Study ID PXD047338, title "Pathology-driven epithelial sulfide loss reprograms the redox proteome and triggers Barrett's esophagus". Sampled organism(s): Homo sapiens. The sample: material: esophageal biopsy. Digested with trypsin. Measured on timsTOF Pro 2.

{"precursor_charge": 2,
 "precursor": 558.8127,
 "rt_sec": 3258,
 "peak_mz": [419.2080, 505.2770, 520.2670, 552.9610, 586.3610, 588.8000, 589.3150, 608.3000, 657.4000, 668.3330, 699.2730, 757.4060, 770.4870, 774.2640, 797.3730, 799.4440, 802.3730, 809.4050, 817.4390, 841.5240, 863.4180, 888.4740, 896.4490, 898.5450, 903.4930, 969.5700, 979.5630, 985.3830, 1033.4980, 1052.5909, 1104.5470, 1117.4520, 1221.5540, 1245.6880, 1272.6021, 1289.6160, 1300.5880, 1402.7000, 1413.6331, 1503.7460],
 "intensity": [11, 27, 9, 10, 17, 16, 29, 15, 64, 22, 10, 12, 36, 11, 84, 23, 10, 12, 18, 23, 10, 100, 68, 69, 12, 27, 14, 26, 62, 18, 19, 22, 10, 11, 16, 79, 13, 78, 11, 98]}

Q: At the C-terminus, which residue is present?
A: R, that is, arginine.

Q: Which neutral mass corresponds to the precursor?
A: Subtract 1.00728 from the m/z and multiply the result by 2: 1115.611 Da.

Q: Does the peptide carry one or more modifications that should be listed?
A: Yes, the peptide bears oxidation on M1.

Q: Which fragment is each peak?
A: 586.3610 is y5; 657.4000 is y6 +A; 770.4870 is y7 +I; 841.5240 is y8 +A; 898.5450 is y9 +G; 969.5700 is y10 +A

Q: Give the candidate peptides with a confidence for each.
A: M[Oxidation]AGAIAQGLIR
How sure: secure, 99%
Other contenders: -
Apparently also in the isolation window: GITINAAHVEYSTAAR (3+, m/z 558.62): 668.3330 is y6; 797.3730 is y7; 896.4490 is y8; 1033.4980 is y9; 1289.6160 is y12; 1402.7000 is y13; 1503.7460 is y14